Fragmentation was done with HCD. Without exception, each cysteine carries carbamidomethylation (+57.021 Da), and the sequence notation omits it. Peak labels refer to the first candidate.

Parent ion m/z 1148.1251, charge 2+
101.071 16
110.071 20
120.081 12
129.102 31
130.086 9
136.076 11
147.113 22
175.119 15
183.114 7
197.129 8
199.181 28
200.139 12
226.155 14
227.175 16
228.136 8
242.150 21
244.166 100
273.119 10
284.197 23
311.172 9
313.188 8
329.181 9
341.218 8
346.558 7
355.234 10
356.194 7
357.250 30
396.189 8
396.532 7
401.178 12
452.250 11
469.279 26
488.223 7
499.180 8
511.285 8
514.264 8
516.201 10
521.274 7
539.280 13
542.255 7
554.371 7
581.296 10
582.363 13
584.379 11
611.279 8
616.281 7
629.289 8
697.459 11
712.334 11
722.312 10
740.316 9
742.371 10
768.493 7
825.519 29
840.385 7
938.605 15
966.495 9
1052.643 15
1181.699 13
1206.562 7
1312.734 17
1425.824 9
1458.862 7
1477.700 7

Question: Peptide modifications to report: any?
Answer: No, nothing to report.

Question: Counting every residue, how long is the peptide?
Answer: Residue count: 22.

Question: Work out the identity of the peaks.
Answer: 147.11 (y1), 244.17 (y2), 357.25 (y3), 584.38 (y5), 697.46 (y6), 768.49 (y7), 825.52 (y8), 938.61 (y9), 1052.64 (y10), 1181.70 (y11), 1312.73 (y12), 1425.82 (y13), 227.18 (b2), 284.20 (b3), 355.23 (b4), 742.37 (b8), 129.10 (y1-18), 130.09 (y1-17), 226.16 (y2-18), 539.28 (b6-17), 966.50 (b10-17), 199.18 (a2), 200.14 (internal NI-28), 228.14 (internal NI), 242.15 (internal QL), 273.12 (internal ASN), 313.19 (internal AIQ), 329.18 (internal LGAS), 341.22 (internal IQV), 356.19 (internal NIGA), 101.07 (Q immonium)

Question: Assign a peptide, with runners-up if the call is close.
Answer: LLGASNADQLMENIGAIQVLPK
P(correct): 0.98

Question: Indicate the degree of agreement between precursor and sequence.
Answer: With a calculated m/z of 1148.1225, the error comes to +2.3 ppm.

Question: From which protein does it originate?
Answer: Voltage-gated potassium channel subunit beta-2 (KCNAB2, Q13303), residues 321 to 342.